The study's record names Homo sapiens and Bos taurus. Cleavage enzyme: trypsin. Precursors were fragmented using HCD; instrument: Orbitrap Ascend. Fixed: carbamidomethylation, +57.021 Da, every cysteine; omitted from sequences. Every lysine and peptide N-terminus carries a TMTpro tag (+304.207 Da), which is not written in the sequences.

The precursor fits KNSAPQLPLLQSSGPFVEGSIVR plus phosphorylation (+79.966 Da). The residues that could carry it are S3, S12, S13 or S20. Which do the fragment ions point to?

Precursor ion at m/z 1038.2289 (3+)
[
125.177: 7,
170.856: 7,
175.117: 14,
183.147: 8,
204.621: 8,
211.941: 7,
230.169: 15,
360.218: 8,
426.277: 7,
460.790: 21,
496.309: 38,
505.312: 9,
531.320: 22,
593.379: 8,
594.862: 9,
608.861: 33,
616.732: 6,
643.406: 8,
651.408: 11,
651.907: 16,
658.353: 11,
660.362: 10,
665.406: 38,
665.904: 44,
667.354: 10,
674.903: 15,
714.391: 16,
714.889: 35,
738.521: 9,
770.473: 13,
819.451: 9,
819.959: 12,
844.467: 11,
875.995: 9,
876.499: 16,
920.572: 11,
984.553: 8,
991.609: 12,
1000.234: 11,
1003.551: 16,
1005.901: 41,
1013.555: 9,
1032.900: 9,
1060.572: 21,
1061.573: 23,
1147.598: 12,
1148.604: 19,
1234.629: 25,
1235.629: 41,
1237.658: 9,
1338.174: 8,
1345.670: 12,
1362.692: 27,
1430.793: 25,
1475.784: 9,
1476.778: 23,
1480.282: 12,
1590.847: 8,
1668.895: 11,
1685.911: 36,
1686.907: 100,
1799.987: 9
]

S3 carries the modification: KNS[Phospho]APQLPLLQSSGPFVEGSIVR. The ion evidence from y12 at 1234.629, y13 at 1362.692 and y16 at 1685.911 matches a modified S3 and not a modification on S12. A modification at S3 accounts for y12 at 1234.629, y13 at 1362.692 and y16 at 1685.911, whereas one at S13 does not. The ions y12 at 1234.629, y13 at 1362.692 and y16 at 1685.911 fit S3 and not S20.

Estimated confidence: 99%
Peak assignments: y1 175.12 | b2^2+ 426.28 | b3-98^2+ 460.79 | b4-98^2+ 496.31 | y5 531.32 | b6-98^2+ 608.86 | y6 660.36 | b7-98^2+ 665.41 | b7-98^2+ isotope 665.90 | b7^2+ 714.39 | b9-98^2+ 770.47 | b9^2+ 819.45 | b9^2+ isotope 819.96 | b10^2+ 876.00 | b10^2+ isotope 876.50 | b3-98 920.57 | b4-98 991.61 | y9 1003.55 | y10 1060.57 | y10 isotope 1061.57 | y11 1147.60 | y12 1234.63 | y13-17 1345.67 | y13 1362.69 | y14 1475.78 | y16-17 1668.90 | y16 1685.91